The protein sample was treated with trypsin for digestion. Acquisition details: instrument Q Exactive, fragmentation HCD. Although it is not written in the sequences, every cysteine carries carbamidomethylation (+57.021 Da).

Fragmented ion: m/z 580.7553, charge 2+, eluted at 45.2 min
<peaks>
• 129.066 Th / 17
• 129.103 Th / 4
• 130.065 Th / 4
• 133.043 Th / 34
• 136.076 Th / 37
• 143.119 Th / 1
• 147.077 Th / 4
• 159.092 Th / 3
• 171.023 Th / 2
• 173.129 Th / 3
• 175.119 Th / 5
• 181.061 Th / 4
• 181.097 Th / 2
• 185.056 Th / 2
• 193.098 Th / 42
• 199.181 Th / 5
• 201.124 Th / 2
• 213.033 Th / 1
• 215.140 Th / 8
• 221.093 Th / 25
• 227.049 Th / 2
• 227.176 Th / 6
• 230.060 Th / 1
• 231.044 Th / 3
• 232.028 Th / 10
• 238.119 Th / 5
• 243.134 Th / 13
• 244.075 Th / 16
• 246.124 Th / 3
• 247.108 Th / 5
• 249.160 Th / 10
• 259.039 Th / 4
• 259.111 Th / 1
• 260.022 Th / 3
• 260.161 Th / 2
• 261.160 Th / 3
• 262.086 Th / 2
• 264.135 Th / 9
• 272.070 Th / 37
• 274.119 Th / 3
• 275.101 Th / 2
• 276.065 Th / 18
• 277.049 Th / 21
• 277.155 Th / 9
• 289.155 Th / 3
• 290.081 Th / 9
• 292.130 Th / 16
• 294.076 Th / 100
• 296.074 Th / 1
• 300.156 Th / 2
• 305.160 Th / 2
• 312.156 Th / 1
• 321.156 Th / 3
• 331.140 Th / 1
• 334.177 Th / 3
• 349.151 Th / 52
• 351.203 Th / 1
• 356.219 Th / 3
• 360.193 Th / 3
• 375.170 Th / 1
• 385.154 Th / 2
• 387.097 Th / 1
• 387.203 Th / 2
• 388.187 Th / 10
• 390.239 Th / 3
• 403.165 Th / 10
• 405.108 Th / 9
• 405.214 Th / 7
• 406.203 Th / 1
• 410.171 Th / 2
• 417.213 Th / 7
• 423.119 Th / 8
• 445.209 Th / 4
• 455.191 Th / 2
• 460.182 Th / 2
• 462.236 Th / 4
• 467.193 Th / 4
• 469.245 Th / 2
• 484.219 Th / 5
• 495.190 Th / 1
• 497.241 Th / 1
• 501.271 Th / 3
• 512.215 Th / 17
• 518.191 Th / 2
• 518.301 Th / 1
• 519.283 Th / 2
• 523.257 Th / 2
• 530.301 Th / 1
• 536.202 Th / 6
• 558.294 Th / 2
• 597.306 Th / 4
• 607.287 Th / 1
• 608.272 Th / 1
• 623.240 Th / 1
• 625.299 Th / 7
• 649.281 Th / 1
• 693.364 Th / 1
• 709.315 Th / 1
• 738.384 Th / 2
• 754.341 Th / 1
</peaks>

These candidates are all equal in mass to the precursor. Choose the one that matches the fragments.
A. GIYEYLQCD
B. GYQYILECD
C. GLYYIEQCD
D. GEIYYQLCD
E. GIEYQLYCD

Candidate B. Matched b and y ions by option: 2 for A, 9 for B, 3 for C, 3 for D and 2 for E.

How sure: 99%
Peaks accounted for: {"y2": 294.076, "b3": 349.151, "a2": 193.098, "imm(Y)": 136.076, "int(EC-H2O)": 272.070, "imm(C(cam))": 133.043, "b2": 221.093, "y2-H2O": 276.065, "b4": 512.215, "int(YQ)": 292.130, "int(LE)": 243.134, "int(LEC)": 403.165, "int(YI-CO)": 249.160, "int(YI)": 277.155, "y3-H2O": 405.108, "int(EC)": 290.081, "int(YQ-CO)": 264.135, "int(LE-CO)": 215.140, "y3": 423.119, "int(QYI)": 405.214, "b5": 625.299, "y4": 536.202, "int(IL)": 227.176, "a4": 484.219, "int(IL-CO)": 199.181, "a5": 597.306, "a3": 321.156, "int(YIL)": 390.239, "int(ILE)": 356.219, "y4-H2O": 518.191, "int(EC-CO)": 262.086, "b6": 738.384, "int(YQY)": 455.191, "int(LEC-H2O)": 385.154, "int(YILE)": 519.283, "y5": 649.281, "b5-NH3": 608.272, "int(QYIL)": 518.301, "b3-H2O": 331.140, "b5-H2O": 607.287, "b4-NH3": 495.190}